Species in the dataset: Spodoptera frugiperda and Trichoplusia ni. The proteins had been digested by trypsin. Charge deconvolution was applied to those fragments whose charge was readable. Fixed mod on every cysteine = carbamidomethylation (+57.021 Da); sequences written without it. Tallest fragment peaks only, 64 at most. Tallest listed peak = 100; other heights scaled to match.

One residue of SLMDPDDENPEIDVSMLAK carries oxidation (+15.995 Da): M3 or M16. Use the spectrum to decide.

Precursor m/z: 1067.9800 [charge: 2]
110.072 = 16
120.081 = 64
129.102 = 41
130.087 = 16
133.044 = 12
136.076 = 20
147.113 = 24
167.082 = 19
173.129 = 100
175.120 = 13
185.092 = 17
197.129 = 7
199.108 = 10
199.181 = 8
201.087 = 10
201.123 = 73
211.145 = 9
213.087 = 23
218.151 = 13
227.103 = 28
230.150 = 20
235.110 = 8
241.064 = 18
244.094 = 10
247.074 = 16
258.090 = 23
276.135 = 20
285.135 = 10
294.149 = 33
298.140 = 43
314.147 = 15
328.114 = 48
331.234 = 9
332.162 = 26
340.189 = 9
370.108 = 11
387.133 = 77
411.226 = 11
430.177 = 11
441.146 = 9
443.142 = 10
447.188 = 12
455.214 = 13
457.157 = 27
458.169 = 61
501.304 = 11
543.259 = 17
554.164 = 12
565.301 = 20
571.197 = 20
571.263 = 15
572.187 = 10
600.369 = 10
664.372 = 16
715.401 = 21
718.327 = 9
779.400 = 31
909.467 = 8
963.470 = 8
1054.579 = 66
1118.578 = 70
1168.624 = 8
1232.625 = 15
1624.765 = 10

The site is M16: SLMDPDDENPEIDVSM(ox)LAK. For b3 at 332.162, y7 at 779.400 and y10 at 1118.578, M16 gives a match and placement on M3 gives none.

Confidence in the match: firm, 99%
Identified fragments:
ion	m/z
y1-H2O	129.102
y1-NH3	130.087
y1	147.113
a2	173.129
b2	201.123
y2	218.151
b3-H2O	314.147
internal DPD	328.114
y3	331.234
b3	332.162
internal PEI	340.189
internal DPDD	443.142
b4	447.188
internal PEID	455.214
internal PDDE	457.157
y5-CH4SO	501.304
y5	565.301
internal PDDEN	571.197
y6-CH4SO	600.369
y6	664.372
y7-CH4SO	715.401
y7	779.400
y10-CH4SO	1054.579
y10	1118.578
y11-CH4SO	1168.624
y11	1232.625
y15-CH4SO	1624.765